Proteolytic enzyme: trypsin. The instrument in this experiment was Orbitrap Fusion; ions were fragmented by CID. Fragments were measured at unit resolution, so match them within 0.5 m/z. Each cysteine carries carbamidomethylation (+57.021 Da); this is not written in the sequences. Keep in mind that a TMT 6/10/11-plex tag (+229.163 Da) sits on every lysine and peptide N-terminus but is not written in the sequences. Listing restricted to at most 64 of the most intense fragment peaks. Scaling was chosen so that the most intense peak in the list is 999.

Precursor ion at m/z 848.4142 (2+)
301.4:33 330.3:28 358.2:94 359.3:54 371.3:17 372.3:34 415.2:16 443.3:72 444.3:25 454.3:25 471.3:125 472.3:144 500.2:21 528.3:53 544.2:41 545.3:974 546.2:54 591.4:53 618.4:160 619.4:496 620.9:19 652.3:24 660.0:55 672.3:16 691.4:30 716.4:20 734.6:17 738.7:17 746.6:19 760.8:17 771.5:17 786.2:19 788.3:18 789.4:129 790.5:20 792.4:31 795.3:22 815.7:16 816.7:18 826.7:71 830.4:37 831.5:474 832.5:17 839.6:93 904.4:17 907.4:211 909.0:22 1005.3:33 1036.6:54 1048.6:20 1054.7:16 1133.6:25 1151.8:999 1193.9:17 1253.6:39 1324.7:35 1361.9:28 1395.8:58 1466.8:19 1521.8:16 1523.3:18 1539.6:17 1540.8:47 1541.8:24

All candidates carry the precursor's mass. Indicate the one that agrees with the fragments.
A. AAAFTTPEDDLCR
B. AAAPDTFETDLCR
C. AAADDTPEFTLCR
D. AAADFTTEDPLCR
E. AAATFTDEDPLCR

It's E: AAATFTDEDPLCR.

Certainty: 0.99
Assignments: [(301.4, "b1"), (372.3, "b2"), (443.3, "b3"), (444.3, "b3 iso1"), (528.3, "y4-NH3"), (544.2, "b4"), (545.3, "y4"), (546.2, "y4 iso1"), (618.4, "y10-H2O^2"), (691.4, "b5"), (789.4, "y6"), (790.5, "y6 iso1"), (792.4, "b6"), (839.6, "parent-H2O^2"), (907.4, "b7"), (1005.3, "y8"), (1036.6, "b8"), (1133.6, "b9-H2O"), (1151.8, "b9"), (1253.6, "y10"), (1324.7, "y11"), (1361.9, "b11"), (1395.8, "y12")]